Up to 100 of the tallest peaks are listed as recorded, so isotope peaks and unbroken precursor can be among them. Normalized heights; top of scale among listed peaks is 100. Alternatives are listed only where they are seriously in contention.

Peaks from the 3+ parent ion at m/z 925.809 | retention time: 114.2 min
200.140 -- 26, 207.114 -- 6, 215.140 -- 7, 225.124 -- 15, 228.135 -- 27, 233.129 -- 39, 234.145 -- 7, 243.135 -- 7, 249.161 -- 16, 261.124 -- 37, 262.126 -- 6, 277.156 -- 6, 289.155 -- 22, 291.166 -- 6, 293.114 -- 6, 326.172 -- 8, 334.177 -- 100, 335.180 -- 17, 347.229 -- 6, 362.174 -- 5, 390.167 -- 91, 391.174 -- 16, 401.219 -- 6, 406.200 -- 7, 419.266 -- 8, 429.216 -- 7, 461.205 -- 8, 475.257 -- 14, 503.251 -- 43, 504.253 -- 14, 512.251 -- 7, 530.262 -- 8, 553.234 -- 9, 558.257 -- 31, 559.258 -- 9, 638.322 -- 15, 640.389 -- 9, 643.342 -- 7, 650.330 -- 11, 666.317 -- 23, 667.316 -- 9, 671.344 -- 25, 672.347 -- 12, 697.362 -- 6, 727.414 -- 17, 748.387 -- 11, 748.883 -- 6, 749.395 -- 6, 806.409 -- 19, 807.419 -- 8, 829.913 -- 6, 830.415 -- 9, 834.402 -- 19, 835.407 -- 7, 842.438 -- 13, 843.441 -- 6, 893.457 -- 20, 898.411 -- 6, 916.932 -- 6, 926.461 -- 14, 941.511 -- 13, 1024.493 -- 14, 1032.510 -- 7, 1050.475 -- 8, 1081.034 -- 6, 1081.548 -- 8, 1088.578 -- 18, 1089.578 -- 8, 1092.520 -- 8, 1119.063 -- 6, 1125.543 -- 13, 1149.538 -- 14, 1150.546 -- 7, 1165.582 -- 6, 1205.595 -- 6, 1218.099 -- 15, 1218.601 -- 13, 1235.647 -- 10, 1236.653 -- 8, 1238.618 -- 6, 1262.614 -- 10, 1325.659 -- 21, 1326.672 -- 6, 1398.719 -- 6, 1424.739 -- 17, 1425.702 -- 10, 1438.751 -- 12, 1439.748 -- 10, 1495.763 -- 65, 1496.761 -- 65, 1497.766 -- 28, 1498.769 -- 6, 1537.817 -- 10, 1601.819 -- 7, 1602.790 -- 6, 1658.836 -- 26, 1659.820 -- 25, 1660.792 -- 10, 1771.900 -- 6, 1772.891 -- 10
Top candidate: GLYLPAPYEIYPYFFVDSH[Carbamidomethyl]VISK
ID confidence: probable, 85%
Modifications: carbamidomethylation on H19
Formula: C137H191N27O35
Share of listed intensity explained: 55%
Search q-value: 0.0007
Identified fragments: y(4)-NH3++ at 215.14; y(2) at 234.15; b(3) at 334.18; b(3) iso1 at 335.18; y(3) at 347.23; int(FVD) at 362.17; int(PYE) at 390.17; int(PYE) iso1 at 391.17; int(YEI) at 406.20; int(PAPY) at 429.22; int(APYE) at 461.21; int(PYEI) at 503.25; int(PYEI) iso1 at 504.25; int(PAPYE) at 558.26; int(PAPYE) iso1 at 559.26; y(5) at 640.39; int(PYEIY) at 666.32; int(PYEIY) iso1 at 667.32; int(PAPYEI) at 671.34; int(PAPYEI) iso1 at 672.35; y(6) at 727.41; y(12)++ at 748.39; y(12)++ iso1 at 748.88; y(13)++ at 829.91; y(13)++ iso1 at 830.42; y(7) at 842.44; y(7) iso1 at 843.44; y(8) at 941.51; y(16)++ at 1032.51; y(17)++ at 1081.03; y(9) at 1088.58; y(9) iso1 at 1089.58; b(19)++ at 1165.58; y(10) at 1235.65; y(10) iso1 at 1236.65; b(21)-H2O++ at 1262.61; y(11) at 1398.72; y(12) at 1495.76; y(12) iso1 at 1496.76; y(12) iso2 at 1497.77; y(12) iso3 at 1498.77; y(13) at 1658.84; y(14) at 1771.90; y(14) iso1 at 1772.89

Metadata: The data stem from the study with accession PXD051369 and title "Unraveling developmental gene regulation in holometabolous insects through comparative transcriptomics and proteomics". The sample analysed here came from Bombyx mori. Experimental condition: material: whole animal; time: pupa, day 3 post-pupation; stage: pupa. Digestion was done with trypsin. Mass spectrometer Orbitrap Exploris 480, fragmentation HCD.